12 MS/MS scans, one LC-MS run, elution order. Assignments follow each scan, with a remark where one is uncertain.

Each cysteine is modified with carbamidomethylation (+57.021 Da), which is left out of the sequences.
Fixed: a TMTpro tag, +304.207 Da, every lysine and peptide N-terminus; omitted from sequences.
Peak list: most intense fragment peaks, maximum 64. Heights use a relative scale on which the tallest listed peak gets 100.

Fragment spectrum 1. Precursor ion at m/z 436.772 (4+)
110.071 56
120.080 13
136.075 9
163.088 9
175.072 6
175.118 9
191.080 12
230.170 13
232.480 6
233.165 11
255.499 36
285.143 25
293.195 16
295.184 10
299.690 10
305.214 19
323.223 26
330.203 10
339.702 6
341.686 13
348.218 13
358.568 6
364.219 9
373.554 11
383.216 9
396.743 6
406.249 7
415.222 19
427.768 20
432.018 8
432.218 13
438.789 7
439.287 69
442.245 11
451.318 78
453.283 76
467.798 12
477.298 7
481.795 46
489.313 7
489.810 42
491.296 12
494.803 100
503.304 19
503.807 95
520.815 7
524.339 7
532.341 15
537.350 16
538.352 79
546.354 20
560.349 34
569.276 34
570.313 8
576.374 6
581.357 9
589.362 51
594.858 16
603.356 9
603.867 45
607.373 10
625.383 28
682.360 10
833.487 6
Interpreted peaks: y1 +K (451.318), y2 +S (538.352), y3 +S (625.383), b2++ +HR (299.690), b3++ +P (348.218), b3+++ (232.480), b4++ +P (396.743), b5++ +I (453.283), b6++ +T (503.807), b7++ +I (560.349), b8++ +S (603.867), y3-H2O (607.373), y6-H2O++ (467.798), b3-NH3++ (339.702), b6-H2O++ (494.803), b8-H2O++ (594.858), int(SS) (175.072), immonium H (110.071), tag ion (305.214)
First choice: HRPPITISSK
ID confidence: 99%
Lower-ranked matches: n/a
PTMs: only the fixed ones; Chemical formula: C66[13C]14H136N18[15N]4O20; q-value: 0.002; Protein: Neurofilament medium polypeptide (NEFM, P07197); Residues: 426-435; Species: Homo sapiens

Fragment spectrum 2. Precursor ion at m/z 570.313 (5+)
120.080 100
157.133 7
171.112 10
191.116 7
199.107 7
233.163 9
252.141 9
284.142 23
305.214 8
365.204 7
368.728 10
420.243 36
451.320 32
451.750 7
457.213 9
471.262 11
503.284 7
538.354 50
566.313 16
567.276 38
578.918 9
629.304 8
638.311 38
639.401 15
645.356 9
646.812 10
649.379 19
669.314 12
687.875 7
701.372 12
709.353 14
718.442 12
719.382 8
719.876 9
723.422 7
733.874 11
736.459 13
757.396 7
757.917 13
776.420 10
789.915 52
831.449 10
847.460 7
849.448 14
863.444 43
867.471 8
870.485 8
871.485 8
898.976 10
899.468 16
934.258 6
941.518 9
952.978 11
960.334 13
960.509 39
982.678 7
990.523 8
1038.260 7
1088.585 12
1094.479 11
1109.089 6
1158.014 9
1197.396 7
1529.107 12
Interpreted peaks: y1 +K (451.320), y2 +S (538.354), y3 +T (639.401), y4 +P (736.459), y4++ (368.728), b1 +D (420.243), b2 +M[Oxidation] (567.276), b3 +A (638.311), b4 +A (709.353), b11++ (789.915), b12++ +F (863.444), b13++ +A (898.976), y4-H2O (718.442), b4-CH4SO (645.356), b15-NH3++ (990.523), int(PT-CO) (171.112), int(PT) (199.107), immonium F (120.080), tag ion (305.214)
First choice: DM[Oxidation]AAFNERPIIFALSNPTSK at M+1
ID confidence: 99%
Lower-ranked matches: n/a
PTMs: oxidation on M2; Chemical formula: C115[13C]14H206N28[15N]4O37S; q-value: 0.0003; Protein: NADP-dependent malic enzyme (ME1, P48163); Residues: 393-412; Species: Homo sapiens

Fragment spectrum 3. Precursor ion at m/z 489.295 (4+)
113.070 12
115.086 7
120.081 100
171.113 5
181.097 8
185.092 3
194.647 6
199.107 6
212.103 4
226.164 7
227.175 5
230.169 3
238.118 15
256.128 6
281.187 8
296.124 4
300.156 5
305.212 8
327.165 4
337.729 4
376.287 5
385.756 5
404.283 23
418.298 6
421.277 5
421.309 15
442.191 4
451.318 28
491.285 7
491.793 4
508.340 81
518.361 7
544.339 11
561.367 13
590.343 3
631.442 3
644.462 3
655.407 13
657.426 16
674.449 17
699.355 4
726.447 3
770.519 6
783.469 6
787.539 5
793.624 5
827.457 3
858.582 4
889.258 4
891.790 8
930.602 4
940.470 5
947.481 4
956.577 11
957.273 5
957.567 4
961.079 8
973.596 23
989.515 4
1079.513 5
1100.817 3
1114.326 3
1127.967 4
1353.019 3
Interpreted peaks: y1 +K (451.318), y1++ (226.164), y2 +G (508.340), y3 +F (655.407), y4 +A (726.447), y5 +G (783.469), y7++ +PT (491.285), b1 +V (404.283), b2 +R[Deamidated] (561.367), b2++ (281.187), b3 +L (674.449), b3++ (337.729), b4 +L (787.539), b5 +A (858.582), b6 +D (973.596), b2-NH3 (544.339), b3-NH3 (657.426), b4-NH3 (770.519), b4-NH3++ (385.756), b5-NH3++ (421.277), b6-NH3 (956.577), a1 (376.287), int(PT-CO) (171.113), int(PT-H2O) (181.097), int(PT) (199.107), int(LL) (227.175), int(PTG-H2O) (238.118), int(PTG) (256.128), int(LAD) (300.156), int(PTGA) (327.165), immonium F (120.081), tag ion (305.212)
First choice: VR[Deamidated]LLADPTGAFGK
ID confidence: 90%
Lower-ranked matches: n/a
PTMs: citrullination on R2; Chemical formula: C77[13C]14H150N18[15N]4O24; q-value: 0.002; Protein: Peroxiredoxin-5, mitochondrial (PRDX5, P30044); Residues: 147-159; Species: Homo sapiens

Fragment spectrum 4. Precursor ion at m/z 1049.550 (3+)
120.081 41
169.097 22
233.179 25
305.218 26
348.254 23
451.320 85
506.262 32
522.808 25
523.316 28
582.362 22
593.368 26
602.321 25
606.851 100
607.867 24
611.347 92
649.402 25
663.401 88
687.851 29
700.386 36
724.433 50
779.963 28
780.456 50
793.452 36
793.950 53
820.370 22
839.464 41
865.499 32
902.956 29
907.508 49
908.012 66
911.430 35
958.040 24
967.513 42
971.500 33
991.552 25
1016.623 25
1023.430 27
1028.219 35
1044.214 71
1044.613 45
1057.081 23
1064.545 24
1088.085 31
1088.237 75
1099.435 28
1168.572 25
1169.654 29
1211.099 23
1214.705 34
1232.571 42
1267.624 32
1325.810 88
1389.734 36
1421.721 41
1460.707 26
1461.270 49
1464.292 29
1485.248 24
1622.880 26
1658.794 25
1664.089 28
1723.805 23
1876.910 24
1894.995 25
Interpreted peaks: y1 +K (451.320), y2 +C (611.347), y3 +I (724.433), y4 +D (839.464), y7 +DM[Oxidation]M (1232.571), b3 +CFK (1044.613), b3++ (522.808), b5++ +PA (606.851), b6 +L (1325.810), b6++ (663.401), b8++ +PY (793.452), b10++ +LD (907.508), b13++ +VDM[Oxidation] (1088.085), b15++ +MD (1211.099), y8-CH4SO (1267.624), y11-CH4SO (1658.794), a3 (1016.623), immonium F (120.081), b8++ isotope (793.950), b10++ isotope (908.012)
First choice: CFKPALPYLDVDM[Oxidation]MDICK at M+2
ID confidence: 55%
Lower-ranked matches: CFKPALPYLDVDMM[Oxidation]DICK at M+2 [45%]
Protein: COP9 signalosome complex subunit 3 (COPS3, Q9UNS2); Residues: 154-171; Species: Homo sapiens

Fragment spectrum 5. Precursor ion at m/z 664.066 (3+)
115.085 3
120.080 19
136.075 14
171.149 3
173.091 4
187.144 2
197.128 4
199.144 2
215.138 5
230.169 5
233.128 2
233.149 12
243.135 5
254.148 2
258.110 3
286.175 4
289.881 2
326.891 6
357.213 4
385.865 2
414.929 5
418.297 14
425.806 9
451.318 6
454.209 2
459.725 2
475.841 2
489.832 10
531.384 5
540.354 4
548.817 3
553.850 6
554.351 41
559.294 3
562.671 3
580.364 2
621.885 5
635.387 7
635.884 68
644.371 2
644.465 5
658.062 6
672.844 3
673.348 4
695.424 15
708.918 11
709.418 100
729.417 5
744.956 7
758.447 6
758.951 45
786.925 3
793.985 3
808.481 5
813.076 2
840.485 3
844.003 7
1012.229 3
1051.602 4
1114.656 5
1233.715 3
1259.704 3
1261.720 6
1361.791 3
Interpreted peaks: y2 +TL (233.149), b1 +L (418.297), b2++ +K (425.806), b3++ +Q (489.832), b4++ +E (554.351), b5++ +Y (635.884), b6++ +F (709.418), b7++ +V (758.951), b8++ +V (808.481), b9++ +A (844.003), y2-H2O (215.138), y3-H2O (286.175), y4-H2O (357.213), parent-H2O+++ (658.062), int(VV-CO) (171.149), int(AT) (173.091), int(VV) (199.144), immonium F (120.080), immonium Y (136.075)
First choice: LKQEYFVVAATL
ID confidence: 99%
Lower-ranked matches: n/a
PTMs: only the fixed ones; Chemical formula: C82[13C]14H154N16[15N]4O24; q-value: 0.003

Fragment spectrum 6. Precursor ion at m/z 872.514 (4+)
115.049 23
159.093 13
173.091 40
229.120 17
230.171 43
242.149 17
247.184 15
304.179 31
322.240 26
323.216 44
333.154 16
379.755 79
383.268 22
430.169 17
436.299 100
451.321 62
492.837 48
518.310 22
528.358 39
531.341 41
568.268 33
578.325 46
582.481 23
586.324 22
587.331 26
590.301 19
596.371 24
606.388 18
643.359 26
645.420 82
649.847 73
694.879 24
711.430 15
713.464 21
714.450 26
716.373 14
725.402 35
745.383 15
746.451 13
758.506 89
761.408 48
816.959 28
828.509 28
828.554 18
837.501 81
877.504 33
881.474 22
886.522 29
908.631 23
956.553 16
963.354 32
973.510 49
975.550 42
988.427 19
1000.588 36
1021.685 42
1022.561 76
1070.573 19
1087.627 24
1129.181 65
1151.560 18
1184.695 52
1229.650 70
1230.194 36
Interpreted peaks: y1 +K (451.321), y3 +YV (713.464), y7 (1087.627), y8 +P (1184.695), y10++ +GK (837.501), b3 +LNI (645.420), b4 +I (758.506), y6-H2O (956.553), y10-H2O++ (828.509), y11-NH3++ (886.522), int(GAI) (242.149)
First choice: LNIIIIAEGAIDRN[Deamidated]GKPISSSYVK at M+2
ID confidence: 80%
Lower-ranked matches: n/a

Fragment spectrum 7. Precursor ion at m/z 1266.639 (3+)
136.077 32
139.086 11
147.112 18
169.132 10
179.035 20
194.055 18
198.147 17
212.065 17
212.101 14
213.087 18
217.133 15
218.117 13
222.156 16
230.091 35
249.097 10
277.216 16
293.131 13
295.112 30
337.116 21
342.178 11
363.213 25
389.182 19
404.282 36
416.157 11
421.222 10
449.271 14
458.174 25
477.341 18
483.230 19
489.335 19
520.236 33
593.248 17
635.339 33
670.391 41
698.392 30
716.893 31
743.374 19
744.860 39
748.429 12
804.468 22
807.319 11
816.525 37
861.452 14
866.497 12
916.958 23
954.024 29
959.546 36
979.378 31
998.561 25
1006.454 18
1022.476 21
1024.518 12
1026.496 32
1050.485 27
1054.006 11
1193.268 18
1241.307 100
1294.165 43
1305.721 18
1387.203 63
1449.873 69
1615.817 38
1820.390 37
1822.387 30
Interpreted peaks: y19++ (1294.165), y20++ +W (1387.203), y23++ +MYY (1615.817), b1 +V (404.282), b3 +YM (698.392), b4 +Y (861.452), b5 +Y (1024.518), y3-H2O++ (363.213), a3 (670.391), int(YMY) (458.174), immonium Y (136.077)
First choice: VYMYYWPGCEVEILGVRPTYCLEYK at M+1
ID confidence: 60%
Lower-ranked matches: n/a

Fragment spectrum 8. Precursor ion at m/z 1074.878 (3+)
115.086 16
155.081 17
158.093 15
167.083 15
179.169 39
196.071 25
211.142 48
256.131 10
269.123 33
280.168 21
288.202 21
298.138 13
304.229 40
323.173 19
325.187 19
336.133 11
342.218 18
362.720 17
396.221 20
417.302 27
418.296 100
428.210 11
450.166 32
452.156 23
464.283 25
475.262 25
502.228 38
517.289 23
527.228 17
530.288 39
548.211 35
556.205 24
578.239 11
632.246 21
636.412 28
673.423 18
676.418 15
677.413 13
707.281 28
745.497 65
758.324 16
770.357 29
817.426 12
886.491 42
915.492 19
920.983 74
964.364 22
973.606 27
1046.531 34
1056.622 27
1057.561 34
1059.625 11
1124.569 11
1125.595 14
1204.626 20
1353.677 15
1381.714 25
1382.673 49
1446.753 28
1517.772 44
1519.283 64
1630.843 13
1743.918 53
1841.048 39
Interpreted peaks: y2 +LR (288.202), y5 +LFQ (676.418), y13 (1630.843), y14 +L (1743.918), y15++ +P (920.983), b1 +L (418.296), b4 +PGT (673.423), b8 (1124.569), y1-NH3 (158.093), y8-NH3 (1057.561), int(PGT) (256.131), int(PLN) (325.187), int(PLNA) (396.221), int(SGCF) (452.156)
First choice: LPGTSGCFPCPLNALEEHNFLFQLR at M+1
ID confidence: 90%
Lower-ranked matches: n/a
PTMs: only the fixed ones; Chemical formula: C139[13C]7H222N36[15N]2O40S2; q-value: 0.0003; Protein: Trafficking protein particle complex subunit 14 (TRAPPC14, Q8WVR3); Residues: 296-320; Species: Homo sapiens

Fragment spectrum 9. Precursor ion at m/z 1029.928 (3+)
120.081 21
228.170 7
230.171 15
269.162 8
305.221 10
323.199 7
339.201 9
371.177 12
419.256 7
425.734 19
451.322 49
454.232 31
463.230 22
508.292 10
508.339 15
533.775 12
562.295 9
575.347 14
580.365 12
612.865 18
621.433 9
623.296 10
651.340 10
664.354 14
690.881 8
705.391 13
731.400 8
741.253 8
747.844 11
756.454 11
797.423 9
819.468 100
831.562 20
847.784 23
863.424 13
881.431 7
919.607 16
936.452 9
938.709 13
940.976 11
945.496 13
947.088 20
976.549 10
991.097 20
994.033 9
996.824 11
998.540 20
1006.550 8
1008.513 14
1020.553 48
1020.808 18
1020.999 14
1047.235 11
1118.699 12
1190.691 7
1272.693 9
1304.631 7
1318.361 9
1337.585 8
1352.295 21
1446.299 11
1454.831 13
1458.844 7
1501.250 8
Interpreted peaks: y1 +K (451.322), y2 +G (508.339), y3 +I (621.433), y5 +PI (831.562), y8 +SLS (1118.699), b4 (575.347), b6 +MI (819.468), b17-H2O++ (976.549), b18-NH3++ (1020.553)
First choice: GAAAMIPGPQ[Deamidated]TVATEIRSLSPIIGK
ID confidence: 75%
Lower-ranked matches: GAAAMIPGPQTVATEIRSLSPIIGK at M+1 [5%]

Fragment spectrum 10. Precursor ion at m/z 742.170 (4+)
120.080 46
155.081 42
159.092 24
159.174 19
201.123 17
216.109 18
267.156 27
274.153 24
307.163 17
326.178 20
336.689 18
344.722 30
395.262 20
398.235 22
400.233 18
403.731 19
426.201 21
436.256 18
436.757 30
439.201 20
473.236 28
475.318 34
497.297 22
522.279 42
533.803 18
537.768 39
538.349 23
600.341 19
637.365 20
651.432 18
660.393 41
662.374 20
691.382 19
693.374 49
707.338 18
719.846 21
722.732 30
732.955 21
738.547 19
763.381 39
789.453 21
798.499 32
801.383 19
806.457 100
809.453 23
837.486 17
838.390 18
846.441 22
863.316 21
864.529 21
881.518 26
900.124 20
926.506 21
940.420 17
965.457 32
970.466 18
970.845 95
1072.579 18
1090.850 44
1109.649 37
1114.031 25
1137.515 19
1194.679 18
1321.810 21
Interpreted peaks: y2 +SK (538.349), y3 +L (651.432), y4 +F (798.499), y7 +PVD (1109.649), y9++ +PL (660.393), b4 (693.374), b5 +I (806.457), int(AIPL) (395.262), immonium F (120.080)
First choice: EATSIPGFPAEGAIPLPVDFLSK at M+1
ID confidence: 90%
Lower-ranked matches: n/a
PTMs: only the fixed ones; Chemical formula: C126[13C]14H220N26[15N]4O39; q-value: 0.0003; Protein: Microtubule-associated protein tau (MAPT, P10636); Residues: 252-274; Species: Homo sapiens

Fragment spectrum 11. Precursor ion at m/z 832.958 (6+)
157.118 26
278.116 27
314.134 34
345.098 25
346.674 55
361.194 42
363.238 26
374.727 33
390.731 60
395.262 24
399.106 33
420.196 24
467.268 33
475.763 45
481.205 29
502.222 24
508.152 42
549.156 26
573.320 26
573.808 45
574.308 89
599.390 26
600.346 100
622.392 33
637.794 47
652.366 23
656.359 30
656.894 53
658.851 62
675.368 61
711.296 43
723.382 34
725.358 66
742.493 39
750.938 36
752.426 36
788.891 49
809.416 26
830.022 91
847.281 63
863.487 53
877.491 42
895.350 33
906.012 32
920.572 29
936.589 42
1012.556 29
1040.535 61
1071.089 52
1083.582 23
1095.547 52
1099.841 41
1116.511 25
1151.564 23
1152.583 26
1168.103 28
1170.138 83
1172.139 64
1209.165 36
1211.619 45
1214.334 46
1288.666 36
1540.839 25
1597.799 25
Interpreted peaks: y4++ (374.727), y6++ +AN (467.268), b5++ (600.346), b6++ +I (656.894), b14++ (1083.582), y7-H2O (1012.556)
First choice: DKAEFILPN[Deamidated]GQEVDLPISYLTSVSSLIVWHPANPAEK at M+1
ID confidence: 45%
Lower-ranked matches: n/a

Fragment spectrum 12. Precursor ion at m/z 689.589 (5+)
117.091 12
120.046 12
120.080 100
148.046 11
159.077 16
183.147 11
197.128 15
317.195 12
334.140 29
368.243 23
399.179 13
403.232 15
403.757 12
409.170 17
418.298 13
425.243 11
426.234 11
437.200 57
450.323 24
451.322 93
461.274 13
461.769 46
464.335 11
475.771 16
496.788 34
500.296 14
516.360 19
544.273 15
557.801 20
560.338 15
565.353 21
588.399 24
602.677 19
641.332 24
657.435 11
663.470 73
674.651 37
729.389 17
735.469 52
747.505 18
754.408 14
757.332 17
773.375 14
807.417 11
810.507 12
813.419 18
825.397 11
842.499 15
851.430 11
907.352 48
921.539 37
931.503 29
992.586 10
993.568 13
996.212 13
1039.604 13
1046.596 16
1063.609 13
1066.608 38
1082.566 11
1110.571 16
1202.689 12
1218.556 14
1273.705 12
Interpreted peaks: y1 +K (451.322), y3 +VL (663.470), y4 +M[Oxidation] (810.507), y7 +AAS (1039.604), y8 +Y (1202.689), b1 +I (418.298), b3 +VA (588.399), b4 +F (735.469), b6 +AD (921.539), b7 +A (992.586), b8 +A (1063.609), b10-H2O (1273.705), int(FAD) (334.140), immonium F (120.080)
First choice: IVAFADAAVEPIDFPIAPVYAASM[Oxidation]VLK at M+1
ID confidence: 90%
Lower-ranked matches: n/a
PTMs: oxidation on M24; Chemical formula: C150[13C]14H258N30[15N]4O43S; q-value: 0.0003; Protein: Acetyl-CoA acetyltransferase, mitochondrial (ACAT1, P24752); Residues: 312-338; Species: Homo sapiens

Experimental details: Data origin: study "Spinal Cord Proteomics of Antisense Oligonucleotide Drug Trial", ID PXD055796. The sample comes from Homo sapiens. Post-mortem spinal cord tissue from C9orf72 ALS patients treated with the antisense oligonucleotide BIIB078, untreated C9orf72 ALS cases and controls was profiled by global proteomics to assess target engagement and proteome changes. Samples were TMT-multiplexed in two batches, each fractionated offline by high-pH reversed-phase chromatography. Proteolysis was carried out with trypsin. Peptides were fragmented with HCD and the spectra were recorded on Orbitrap Astral.